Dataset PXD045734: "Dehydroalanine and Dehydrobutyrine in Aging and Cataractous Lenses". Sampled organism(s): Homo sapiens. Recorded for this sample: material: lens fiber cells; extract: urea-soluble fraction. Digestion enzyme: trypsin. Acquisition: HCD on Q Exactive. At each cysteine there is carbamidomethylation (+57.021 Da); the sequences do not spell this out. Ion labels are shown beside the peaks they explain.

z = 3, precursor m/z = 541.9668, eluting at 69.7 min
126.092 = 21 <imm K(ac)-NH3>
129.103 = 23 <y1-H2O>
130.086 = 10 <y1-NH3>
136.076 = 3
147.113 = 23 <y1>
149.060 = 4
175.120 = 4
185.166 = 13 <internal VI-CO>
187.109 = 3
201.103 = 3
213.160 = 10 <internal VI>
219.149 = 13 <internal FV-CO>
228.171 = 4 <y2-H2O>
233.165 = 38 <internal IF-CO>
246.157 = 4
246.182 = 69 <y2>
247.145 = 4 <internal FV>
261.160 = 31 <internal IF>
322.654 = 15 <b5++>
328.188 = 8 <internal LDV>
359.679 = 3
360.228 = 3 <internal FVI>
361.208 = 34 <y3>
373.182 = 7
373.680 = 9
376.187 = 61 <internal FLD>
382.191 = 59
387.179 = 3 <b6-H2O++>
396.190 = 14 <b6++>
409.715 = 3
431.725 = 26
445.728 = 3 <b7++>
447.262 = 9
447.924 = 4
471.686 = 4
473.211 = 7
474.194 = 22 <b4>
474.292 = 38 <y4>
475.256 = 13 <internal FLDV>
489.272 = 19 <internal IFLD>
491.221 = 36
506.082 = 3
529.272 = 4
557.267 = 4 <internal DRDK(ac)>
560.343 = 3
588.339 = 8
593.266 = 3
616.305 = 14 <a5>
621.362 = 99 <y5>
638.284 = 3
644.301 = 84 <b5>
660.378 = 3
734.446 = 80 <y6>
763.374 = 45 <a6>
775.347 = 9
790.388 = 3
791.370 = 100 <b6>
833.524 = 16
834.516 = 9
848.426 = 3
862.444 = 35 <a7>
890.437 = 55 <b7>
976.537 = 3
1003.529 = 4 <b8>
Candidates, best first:
  SDRDK(ac)FVIFLDVK (prob. 0.90)
Monoisotopic mass: 1622.8668 Da | Precursor error: +7.2 ppm | Backbone bonds with an ion: 9 of 12 | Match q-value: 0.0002 | Source protein: Alpha-crystallin A chain (CRYAA, P02489) | Residues: 66-78 | Neutral mass: 1622.879 Da | Order taken from the database: S1-D4